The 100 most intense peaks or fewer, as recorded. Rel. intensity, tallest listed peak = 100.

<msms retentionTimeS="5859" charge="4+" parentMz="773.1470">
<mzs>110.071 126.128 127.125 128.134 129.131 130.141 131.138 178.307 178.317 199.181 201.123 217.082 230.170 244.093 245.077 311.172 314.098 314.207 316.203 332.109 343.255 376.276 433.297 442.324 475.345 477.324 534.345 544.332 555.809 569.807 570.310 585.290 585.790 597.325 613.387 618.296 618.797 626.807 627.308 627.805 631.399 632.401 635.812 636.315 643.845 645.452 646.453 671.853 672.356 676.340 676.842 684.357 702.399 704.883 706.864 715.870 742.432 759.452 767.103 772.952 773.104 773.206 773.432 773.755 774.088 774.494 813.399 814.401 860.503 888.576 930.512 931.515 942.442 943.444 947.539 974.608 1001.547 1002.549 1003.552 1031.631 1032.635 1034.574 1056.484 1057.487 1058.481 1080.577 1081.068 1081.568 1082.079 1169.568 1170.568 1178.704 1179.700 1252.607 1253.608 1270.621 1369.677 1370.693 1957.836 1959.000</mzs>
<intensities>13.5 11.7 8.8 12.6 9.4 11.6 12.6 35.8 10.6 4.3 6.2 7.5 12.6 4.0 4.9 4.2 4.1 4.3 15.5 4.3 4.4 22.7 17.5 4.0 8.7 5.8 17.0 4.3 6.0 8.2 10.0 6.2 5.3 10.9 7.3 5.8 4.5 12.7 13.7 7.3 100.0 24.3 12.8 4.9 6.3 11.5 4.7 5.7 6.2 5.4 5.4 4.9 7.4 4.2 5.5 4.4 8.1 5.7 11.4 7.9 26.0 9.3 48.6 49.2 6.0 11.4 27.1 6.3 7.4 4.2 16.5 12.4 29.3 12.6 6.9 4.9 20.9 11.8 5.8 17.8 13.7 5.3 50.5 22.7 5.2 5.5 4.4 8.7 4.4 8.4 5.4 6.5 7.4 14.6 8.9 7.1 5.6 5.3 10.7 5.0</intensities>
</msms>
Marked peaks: {"126.128": "reporter ion", "127.125": "reporter ion", "128.134": "reporter ion", "129.131": "reporter ion", "130.141": "reporter ion", "131.138": "reporter ion", "201.123": "int TV", "217.082": "int SE", "230.170": "cleaved tag", "244.093": "int EN", "245.077": "int DE", "314.098": "int DTD-H2O", "314.207": "int ITV", "316.203": "y4++", "332.109": "int DTD", "376.276": "y1", "433.297": "y2", "534.345": "y3", "597.325": "b3", "613.387": "y4-H2O", "631.399": "y4", "632.401": "y4 13C", "684.357": "b4", "742.432": "y5-NH3", "759.452": "y5", "813.399": "b5", "814.401": "b5 13C", "860.503": "y6", "930.512": "y7-NH3", "931.515": "y7-NH3 13C", "942.442": "b6", "943.444": "b6 13C", "947.539": "y7", "1034.574": "y8", "1056.484": "b7", "1057.487": "b7 13C", "1058.481": "b7 13C2", "1169.568": "b8", "1170.568": "b8 13C", "1252.607": "b9-H2O", "1253.608": "b9-H2O 13C", "1270.621": "b9", "1369.677": "b10"}
Peptide call: [+229.1629]-YGFSEENITVLIDTDESSTQPTGK[+229.1629] (99%)
Chemical formula: C129[13C]8H215N29[15N]2O49
Mass error: +3.1 ppm
Matched intensity: 51%
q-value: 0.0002
Measured neutral mass: 3088.559 Da
Order not shown by the fragments: Y1-F3, L11-E16

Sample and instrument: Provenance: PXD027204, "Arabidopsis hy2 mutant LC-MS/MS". The sample comes from Arabidopsis thaliana. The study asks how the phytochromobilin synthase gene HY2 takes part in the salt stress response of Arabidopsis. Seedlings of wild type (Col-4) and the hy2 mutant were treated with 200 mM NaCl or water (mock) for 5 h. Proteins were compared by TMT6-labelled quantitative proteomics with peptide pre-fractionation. Recorded for this sample: strain: Col-4; material: seedlings; genotype: wild type; medium: half-strength Murashige and Skoog, 1% sucrose, agar; fraction: 5. The digestion used trypsin. Tandem mass spectra were obtained on Orbitrap Fusion Lumos by means of HCD fragmentation.